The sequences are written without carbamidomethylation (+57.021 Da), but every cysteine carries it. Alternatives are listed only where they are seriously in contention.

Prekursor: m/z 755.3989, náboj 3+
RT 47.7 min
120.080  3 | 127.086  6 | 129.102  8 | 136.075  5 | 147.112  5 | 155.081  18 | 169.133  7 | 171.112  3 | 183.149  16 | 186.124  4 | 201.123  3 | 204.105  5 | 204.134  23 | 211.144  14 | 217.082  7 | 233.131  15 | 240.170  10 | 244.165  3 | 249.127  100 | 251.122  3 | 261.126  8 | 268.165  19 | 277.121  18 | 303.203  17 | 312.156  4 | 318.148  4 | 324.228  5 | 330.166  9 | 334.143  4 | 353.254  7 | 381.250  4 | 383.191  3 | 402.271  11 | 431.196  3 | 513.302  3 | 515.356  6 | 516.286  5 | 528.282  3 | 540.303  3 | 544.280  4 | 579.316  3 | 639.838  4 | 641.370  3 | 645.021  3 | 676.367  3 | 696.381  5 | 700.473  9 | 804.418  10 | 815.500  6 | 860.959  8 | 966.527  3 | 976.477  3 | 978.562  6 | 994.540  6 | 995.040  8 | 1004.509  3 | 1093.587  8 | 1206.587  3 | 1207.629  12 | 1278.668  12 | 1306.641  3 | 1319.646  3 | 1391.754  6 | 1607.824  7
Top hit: M[Dioxidation]IGPIISELANDYDGKIVVGK
Confidence in the match: 0.85
Alternatives: none in contention
Mods: dioxidation on M1
Elemental formula: C100H166N24O33S
Mass error: -0.9 ppm
Intensity explained: 81%
Protein's organism: Prevotella intermedia
Measured neutral mass: 2263.175 Da
Residues whose order the peaks leave open: M1-I2, S7-E8, G15-K16
Assigned peaks:
120.080  3 [none] | 127.086  6 [internal GP-CO] | 129.102  8 [y_1-H2O] | 136.075  5 [imm(Y)] | 147.112  5 [y_1] | 155.081  18 [internal GP] | 169.133  7 [none] | 171.112  3 [internal IG] | 183.149  16 [internal PI-CO] | 186.124  4 [y_2-H2O] | 201.123  3 [internal IS] | 204.105  5 [none] | 204.134  23 [y_2] | 211.144  14 [internal PI] | 217.082  7 [internal SE] | 233.131  15 [none] | 240.170  10 [none] | 244.165  3 [none] | 249.127  100 [a_2] | 251.122  3 [none] | 261.126  8 [none] | 268.165  19 [internal IGP] | 277.121  18 [b_2] | 303.203  17 [y_3] | 312.156  4 [internal ISE-H2O] | 318.148  4 [none] | 324.228  5 [internal PII] | 330.166  9 [internal ISE] | 334.143  4 [b_3] | 353.254  7 [none] | 381.250  4 [internal IGPI] | 383.191  3 [none] | 402.271  11 [y_4] | 431.196  3 [b_4] | 513.302  3 [none] | 515.356  6 [y_5] | 516.286  5 [a_5] | 528.282  3 [none] | 540.303  3 [internal PIISE] | 544.280  4 [b_5] | 579.316  3 [none] | 639.838  4 [y_12 2+] | 641.370  3 [none] | 645.021  3 [none] | 676.367  3 [none] | 696.381  5 [y_13 2+] | 700.473  9 [y_7] | 804.418  10 [y_15 2+] | 815.500  6 [y_8] | 860.959  8 [y_16 2+] | 966.527  3 [none] | 976.477  3 [none] | 978.562  6 [y_9] | 994.540  6 [y_19 2+] | 995.040  8 [y_19 2+ isotope] | 1004.509  3 [none] | 1093.587  8 [y_10] | 1206.587  3 [none] | 1207.629  12 [y_11] | 1278.668  12 [y_12] | 1306.641  3 [none] | 1319.646  3 [none] | 1391.754  6 [y_13] | 1607.824  7 [y_15]

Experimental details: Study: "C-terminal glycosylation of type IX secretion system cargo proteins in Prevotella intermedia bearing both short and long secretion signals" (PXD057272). The sample originates from Prevotella intermedia ATCC 25611 = DSM 20706. Sample details: strain: ATCC 25611; medium: brain-heart infusion and tryptic soy broth with hemin, vitamin K and cysteine; time: 24 h growth. The proteins were cleaved with trypsin. Acquisition was done on Orbitrap Fusion Lumos.